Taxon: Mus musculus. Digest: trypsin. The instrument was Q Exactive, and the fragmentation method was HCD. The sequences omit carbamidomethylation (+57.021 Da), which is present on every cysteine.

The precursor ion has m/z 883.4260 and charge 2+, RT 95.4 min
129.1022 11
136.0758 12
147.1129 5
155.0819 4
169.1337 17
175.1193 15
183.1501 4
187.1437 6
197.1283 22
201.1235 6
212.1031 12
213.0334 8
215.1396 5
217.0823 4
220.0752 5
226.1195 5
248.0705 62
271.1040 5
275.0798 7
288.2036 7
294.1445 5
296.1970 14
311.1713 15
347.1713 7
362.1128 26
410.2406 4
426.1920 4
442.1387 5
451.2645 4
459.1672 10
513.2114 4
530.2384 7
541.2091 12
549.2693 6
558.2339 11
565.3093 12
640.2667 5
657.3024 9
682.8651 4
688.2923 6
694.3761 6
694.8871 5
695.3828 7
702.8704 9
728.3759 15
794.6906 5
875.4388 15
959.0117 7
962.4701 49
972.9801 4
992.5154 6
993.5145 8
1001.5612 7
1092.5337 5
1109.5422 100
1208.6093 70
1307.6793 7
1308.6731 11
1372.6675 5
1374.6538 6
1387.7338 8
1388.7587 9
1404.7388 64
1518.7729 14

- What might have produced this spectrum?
  SCNPVVFSFYNYLR - almost certain, 99%

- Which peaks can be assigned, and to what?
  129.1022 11 none
136.0758 12 imm. Y
147.1129 5 none
155.0819 4 none
169.1337 17 internal-PV-CO
175.1193 15 y1+
183.1501 4 none
187.1437 6 none
197.1283 22 internal-PV
201.1235 6 none
212.1031 12 internal-NP
213.0334 8 none
215.1396 5 none
217.0823 4 none
220.0752 5 a2+
226.1195 5 none
248.0705 62 b2+
271.1040 5 none
275.0798 7 internal-CN
288.2036 7 y2+
294.1445 5 none
296.1970 14 internal-PVV
311.1713 15 internal-NPV
347.1713 7 none
362.1128 26 b3+
410.2406 4 internal-NPVV
426.1920 4 none
442.1387 5 b4-NH3+
451.2645 4 y3+
459.1672 10 b4+
513.2114 4 none
530.2384 7 a5+
541.2091 12 b5-NH3+
549.2693 6 none
558.2339 11 b5+
565.3093 12 y4+
640.2667 5 none
657.3024 9 b6+
682.8651 4 none
688.2923 6 none
694.3761 6 none
694.8871 5 none
695.3828 7 none
702.8704 9 y11++
728.3759 15 y5+
794.6906 5 none
875.4388 15 y6+
959.0117 7 none
962.4701 49 y7+
972.9801 4 none
992.5154 6 none
993.5145 8 none
1001.5612 7 none
1092.5337 5 none
1109.5422 100 y8+
1208.6093 70 y9+
1307.6793 7 y10+
1308.6731 11 y10+ iso1
1372.6675 5 none
1374.6538 6 none
1387.7338 8 none
1388.7587 9 none
1404.7388 64 y11+
1518.7729 14 y12+

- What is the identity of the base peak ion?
  At m/z 1109.5422 the ion is y8+, which denotes the last 8 residues (FSFYNYLR), charge 1+.

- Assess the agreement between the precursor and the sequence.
  We calculate m/z 883.4220, so the error is +4.6 ppm.